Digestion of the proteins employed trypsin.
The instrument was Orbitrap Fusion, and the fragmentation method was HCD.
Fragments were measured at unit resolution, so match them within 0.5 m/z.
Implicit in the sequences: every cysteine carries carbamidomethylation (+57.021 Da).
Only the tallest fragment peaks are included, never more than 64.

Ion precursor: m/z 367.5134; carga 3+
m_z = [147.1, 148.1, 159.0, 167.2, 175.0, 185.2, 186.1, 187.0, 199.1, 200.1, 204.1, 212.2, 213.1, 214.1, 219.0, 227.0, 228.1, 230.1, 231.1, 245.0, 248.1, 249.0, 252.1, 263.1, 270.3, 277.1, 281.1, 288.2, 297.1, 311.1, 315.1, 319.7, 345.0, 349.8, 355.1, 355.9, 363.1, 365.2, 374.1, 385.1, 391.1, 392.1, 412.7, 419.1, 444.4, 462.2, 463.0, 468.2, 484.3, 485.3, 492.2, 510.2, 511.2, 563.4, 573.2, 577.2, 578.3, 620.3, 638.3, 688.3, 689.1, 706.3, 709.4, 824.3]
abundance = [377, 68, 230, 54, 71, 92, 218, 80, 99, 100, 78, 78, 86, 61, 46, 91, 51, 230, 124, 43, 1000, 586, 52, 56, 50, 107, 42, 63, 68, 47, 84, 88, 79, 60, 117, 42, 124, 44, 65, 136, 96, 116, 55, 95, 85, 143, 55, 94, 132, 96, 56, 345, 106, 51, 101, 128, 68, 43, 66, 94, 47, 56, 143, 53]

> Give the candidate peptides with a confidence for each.
FEDAKFDTK 0.99

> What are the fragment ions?
147.1 y1
230.1 y2-18
248.1 y2
277.1 b2
319.7 y5^2
355.1 y6^2
363.1 y3
374.1 b3-18
392.1 b3
412.7 y7^2
492.2 y4-18
510.2 y4
511.2 y4+i
573.2 b5-18
620.3 y5-18
638.3 y5
709.4 y6